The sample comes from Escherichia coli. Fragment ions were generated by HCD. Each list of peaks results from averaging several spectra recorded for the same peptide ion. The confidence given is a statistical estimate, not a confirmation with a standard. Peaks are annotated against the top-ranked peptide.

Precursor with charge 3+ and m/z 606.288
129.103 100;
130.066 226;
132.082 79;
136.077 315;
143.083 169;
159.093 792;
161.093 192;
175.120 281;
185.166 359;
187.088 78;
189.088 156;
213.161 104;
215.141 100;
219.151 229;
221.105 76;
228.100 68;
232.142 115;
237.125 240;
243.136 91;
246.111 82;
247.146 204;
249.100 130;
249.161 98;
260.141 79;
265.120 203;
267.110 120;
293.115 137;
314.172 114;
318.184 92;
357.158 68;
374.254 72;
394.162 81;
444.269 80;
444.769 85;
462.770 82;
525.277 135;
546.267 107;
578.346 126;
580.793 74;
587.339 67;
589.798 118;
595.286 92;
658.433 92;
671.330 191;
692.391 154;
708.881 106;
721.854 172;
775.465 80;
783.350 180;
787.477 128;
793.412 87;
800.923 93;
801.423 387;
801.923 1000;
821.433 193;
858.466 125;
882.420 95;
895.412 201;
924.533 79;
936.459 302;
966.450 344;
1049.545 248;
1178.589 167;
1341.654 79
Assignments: 175.120 = y1 +R; 374.254 = y3 +AK; 578.346 = y5 +GF; 692.391 = y6 +N; 821.433 = y7 +E; 936.459 = y8 +D; 1049.545 = y9 +L; 525.277 = y9^2; 1178.589 = y10 +E; 589.798 = y10^2; 1341.654 = y11 +Y; 671.330 = y11^2; 721.854 = y12^2 +T; 189.088 = b2 +ST; 580.793 = y10-H2O^2; 357.158 = b3-H2O; 161.093 = a2; 394.162 = int TYE; 136.077 = imm(Y); 159.093 = imm(W)
Proposed peptides:
1. STWTYELDENGFAKR, probability 99%
PTMs: none
Theoretical neutral mass: 1815.8428 Da
Cleavages seen: 11 of 14
Order not shown by the fragments: S1-T2, G11-F12, A13-K14